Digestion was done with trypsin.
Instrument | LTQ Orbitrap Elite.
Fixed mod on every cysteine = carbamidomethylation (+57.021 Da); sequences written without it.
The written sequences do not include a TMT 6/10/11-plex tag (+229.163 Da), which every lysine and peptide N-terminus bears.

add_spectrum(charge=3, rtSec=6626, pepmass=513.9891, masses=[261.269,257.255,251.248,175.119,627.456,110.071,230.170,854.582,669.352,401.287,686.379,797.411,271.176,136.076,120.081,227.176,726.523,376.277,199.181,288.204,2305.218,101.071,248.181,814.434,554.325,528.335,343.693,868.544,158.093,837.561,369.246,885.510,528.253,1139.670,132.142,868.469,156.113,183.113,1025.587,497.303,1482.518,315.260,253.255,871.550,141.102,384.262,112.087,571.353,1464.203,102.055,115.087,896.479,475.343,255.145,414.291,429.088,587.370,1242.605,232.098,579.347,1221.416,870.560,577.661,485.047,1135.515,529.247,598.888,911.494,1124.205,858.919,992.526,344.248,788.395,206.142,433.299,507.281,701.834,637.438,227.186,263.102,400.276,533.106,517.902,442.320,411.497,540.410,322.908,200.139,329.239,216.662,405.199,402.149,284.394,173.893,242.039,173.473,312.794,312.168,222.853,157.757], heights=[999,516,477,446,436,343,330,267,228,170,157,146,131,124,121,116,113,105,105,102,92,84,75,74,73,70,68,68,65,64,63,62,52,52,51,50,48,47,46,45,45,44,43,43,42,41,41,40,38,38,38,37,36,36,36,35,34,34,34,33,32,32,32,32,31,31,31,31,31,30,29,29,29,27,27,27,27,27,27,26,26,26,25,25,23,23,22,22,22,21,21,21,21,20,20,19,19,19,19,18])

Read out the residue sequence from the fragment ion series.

The precursor, m/z 513.9891 with charge state 3+, has neutral mass 1538.945 Da.

From a start of water plus a proton (19.018), the y ions read from the C-terminal end:
y1 175.119: +156.101 = R
y2 288.204: +113.085 = L/I
y3 401.287: +113.083 = L/I
y5 627.456: +226.169 = a gap consistent with L/I + L/I
y6 726.523: +99.067 = V
y7 854.582: +128.059 = Q
Taking the last y ion from MH+ leaves 685.37 = an open gap

The b series is read from the N-terminus and starts from a proton (1.007):
b(n) 571.353: +570.346 = an open gap
b(n) 686.379: +115.026 = D
b(n) 814.434: +128.055 = Q
b(n) 1139.670: +325.236 = an open gap
Going from the last b ion to the whole peptide (MH+ minus water): 382.27 = an open gap

Reading, N- to C-terminus: (570.346 Da)DQV(226.169 Da)LLR (unresolved stretches are given as masses). Leu and Ile weigh the same, so both are written L.

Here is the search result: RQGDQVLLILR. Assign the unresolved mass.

570.346 Da is (tmt)-RQG, whose residues add up to 570.344.
226.169 Da is LL, whose residues add up to 226.168.
Total: 1538.946 Da calculated, 1538.945 Da from the precursor.

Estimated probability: 99%
Labelled peaks: 101.07 imm Q; 112.09 imm R-NH3; 158.09 y1-NH3; 175.12 y1; 230.17 tag ion; 271.18 y2-NH3; 288.20 y2; 343.69 b4++; 384.26 y3-NH3; 401.29 y3; 497.30 b2-NH3; 554.33 b3-NH3; 571.35 b3; 627.46 y5; 669.35 b4-NH3; 686.38 b4; 726.52 y6; 797.41 b5-NH3; 814.43 b5; 837.56 y7-NH3; 854.58 y7; 896.48 b6-NH3; 1139.67 b8